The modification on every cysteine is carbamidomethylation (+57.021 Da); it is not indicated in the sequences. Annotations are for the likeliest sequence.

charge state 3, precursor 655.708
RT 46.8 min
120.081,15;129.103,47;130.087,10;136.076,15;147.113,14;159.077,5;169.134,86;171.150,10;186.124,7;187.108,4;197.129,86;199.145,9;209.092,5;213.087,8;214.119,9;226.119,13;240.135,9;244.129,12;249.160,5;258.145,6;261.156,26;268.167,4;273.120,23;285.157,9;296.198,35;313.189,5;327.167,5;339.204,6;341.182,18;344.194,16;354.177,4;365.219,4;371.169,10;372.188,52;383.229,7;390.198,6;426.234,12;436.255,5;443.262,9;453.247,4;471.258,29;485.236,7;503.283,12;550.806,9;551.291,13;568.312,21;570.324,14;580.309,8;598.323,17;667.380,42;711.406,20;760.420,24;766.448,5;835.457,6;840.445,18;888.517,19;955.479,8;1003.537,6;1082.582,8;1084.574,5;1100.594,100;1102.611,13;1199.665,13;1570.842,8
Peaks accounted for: y_1 +K (147.113), y_2 +N (261.156), y_3 +E (390.198), y_4 +L (503.283), y_7 +GSI (760.420), y_8 +K (888.517), y_9 +D (1003.537), y_10 +P (1100.594), y_10++ (550.806), y_11 +V (1199.665), y_15 (1570.842), y_16++ +V (835.457), b_2 +VP (197.129), b_3 +V (296.198), b_7 (667.380), b_8 +V (766.448), y_1-H2O (129.103), y_1-NH3 (130.087), y_2-NH3 (244.129), y_3-H2O (372.188), y_8-NH3++ (436.255), y_10-H2O (1082.582), a_2 (169.134), int(SA) (159.077), int(VV-CO) (171.150), int(KG) (186.124), int(VS) (187.108), int(VV) (199.145), int(PD) (213.087), int(NV) (214.119), int(VSA-H2O) (240.135), int(VSA) (258.145), int(SAN) (273.120), int(ANV) (285.157), int(NVV) (313.189), int(PDK) (341.182), int(PVVS) (383.229), int(PDKGS) (485.236), int(PVVSAN) (568.312), int(PDKGSI) (598.323)
ID: VPVVSANVVPDKGSILENK, probability 99%
Modified residues: none; Molecular formula: C87H149N23O28; Explained intensity: 76%; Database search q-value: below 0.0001; Source protein: NAD nucleotidase (nadN, A0AAE6ISJ6); Residues: 146-164; Neutral mass: 1964.102 Da; Residues the ladder does not order: V1-P2, S5-N7, G13-I15

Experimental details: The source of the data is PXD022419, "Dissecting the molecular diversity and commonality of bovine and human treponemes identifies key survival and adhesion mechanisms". Sample details: material: cell pellet. Protease used: trypsin. The mass spectrometer used for acquisition was Q Exactive.